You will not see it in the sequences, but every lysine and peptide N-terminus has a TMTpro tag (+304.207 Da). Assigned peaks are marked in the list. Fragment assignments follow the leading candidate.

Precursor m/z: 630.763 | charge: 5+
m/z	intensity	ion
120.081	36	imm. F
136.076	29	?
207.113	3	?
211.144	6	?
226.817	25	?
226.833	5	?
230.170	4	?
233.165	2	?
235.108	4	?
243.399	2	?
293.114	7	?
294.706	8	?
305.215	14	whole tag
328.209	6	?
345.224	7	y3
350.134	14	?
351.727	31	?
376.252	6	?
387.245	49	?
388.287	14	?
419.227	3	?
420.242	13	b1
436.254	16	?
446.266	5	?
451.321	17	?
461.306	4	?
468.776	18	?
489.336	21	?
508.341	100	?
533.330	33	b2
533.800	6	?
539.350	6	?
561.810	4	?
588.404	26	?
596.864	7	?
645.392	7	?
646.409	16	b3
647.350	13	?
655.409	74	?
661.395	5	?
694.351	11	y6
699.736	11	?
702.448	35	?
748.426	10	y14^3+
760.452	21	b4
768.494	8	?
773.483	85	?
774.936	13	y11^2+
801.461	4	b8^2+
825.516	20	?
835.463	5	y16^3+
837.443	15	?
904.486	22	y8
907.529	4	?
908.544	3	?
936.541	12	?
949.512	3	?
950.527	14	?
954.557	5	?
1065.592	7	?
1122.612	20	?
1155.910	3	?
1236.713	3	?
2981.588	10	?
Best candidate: DLLNFFDKPKDPLSFDAVR [99%]
Calculated mass: 3148.7743 Da
Backbone bonds with an ion: 9 of 18
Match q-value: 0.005
From protein: DNA-directed RNA polymerase subunit beta' (rpoC, Q6MJ10)
Organism: Bdellovibrio bacteriovorus
Stretches of unproven order: F6-K8, P9-D11, P12-L13, S14-D16, A17-R19
Likely also present: ALVNAYEGLFGK [z=3] - y1 451.32, b2 489.34, y2 508.34, b3 588.40, y3 655.41, b4 702.45, y4 768.49, b5 773.48, y5 825.52, b6 936.54, y6 954.56, b7 1065.59, b8 1122.61

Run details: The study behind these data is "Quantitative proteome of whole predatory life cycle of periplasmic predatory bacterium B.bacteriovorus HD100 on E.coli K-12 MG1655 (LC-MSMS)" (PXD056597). The specimen is from Bdellovibrio bacteriovorus HD100. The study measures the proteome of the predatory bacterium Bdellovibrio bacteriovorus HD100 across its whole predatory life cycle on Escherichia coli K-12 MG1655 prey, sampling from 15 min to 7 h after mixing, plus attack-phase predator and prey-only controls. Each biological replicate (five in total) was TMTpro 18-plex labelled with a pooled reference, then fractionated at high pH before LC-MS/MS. Conditions of this sample: strain: HD100 and K-12 MG1655; material: cell pellet; genotype: wild type; medium: Ca/HEPES buffer. The peptides result from digestion with trypsin. What were the spectra measured on? Orbitrap Fusion Lumos.